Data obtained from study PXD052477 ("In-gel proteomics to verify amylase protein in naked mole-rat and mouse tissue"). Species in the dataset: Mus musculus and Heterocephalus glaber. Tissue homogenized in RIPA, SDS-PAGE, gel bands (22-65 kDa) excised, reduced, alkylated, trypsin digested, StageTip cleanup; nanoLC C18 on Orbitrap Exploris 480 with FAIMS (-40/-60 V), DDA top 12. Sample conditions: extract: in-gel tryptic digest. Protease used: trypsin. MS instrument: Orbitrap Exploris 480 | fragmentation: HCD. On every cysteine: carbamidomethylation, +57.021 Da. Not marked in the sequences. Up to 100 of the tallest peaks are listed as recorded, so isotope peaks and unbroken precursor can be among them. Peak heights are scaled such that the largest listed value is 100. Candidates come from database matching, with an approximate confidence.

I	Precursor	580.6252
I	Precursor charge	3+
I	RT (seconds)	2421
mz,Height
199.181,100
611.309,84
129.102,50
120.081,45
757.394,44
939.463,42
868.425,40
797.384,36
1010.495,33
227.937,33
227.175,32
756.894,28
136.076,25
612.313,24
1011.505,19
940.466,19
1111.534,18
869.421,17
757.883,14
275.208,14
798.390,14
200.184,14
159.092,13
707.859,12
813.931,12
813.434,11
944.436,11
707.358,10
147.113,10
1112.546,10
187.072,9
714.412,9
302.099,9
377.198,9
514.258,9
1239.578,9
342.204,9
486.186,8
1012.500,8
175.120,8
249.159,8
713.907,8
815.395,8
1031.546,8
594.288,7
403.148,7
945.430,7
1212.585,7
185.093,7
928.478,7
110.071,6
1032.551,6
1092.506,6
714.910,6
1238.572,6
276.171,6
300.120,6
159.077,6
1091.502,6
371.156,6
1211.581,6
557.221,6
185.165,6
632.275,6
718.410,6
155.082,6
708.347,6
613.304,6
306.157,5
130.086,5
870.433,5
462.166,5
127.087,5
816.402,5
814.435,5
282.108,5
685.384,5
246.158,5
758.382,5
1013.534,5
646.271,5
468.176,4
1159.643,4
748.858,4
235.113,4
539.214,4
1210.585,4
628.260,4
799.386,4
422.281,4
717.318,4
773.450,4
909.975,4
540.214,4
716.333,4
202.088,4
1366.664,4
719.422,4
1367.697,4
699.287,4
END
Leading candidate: LIDADTTAAAWPHMAR
Assignment confidence: 0.99
Competing matches: none found
Mods: none
Calculated monoisotopic mass: 1738.8461 Da
Mass error: +4.4 ppm
Explained intensity: 51%
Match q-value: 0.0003
Observed mass: 1738.854 Da
Order taken from the database: A4-D5
Fragment matches: 110.071 is Imm-H | 159.077 is int. DA-CO | 159.092 is Imm-W | 175.120 is y1 | 187.072 is int. DA | 199.181 is a2 | 200.184 is a2 isotope | 227.175 is b2 | 246.158 is y2 | 302.099 is int. DAD | 306.157 is y5++ | 342.204 is b3 | 377.198 is y3 | 403.148 is int. DADT | 514.258 is y4 | 594.288 is y5-NH3 | 611.309 is y5 | 612.313 is y5 isotope | 797.384 is y6 | 798.390 is y6 isotope | 799.386 is y6 2nd isotope | 868.425 is y7 | 869.421 is y7 isotope | 870.433 is precursor++ | 939.463 is y8 | 940.466 is y8 isotope | 1010.495 is y9 | 1011.505 is y9 isotope | 1012.500 is y9 2nd isotope | 1111.534 is y10 | 1112.546 is y10 isotope | 1212.585 is y11
Probable co-eluting peptide: M[Oxidation]AENLGFLGPLKNQASDQIKK, charge 4, m/z 580.31; its peaks: 147.113 is y1 | 275.208 is y2 | 462.166 is b4 | 632.275 is b6 | 718.410 is y6 | 1031.546 is y9 | 1159.643 is y10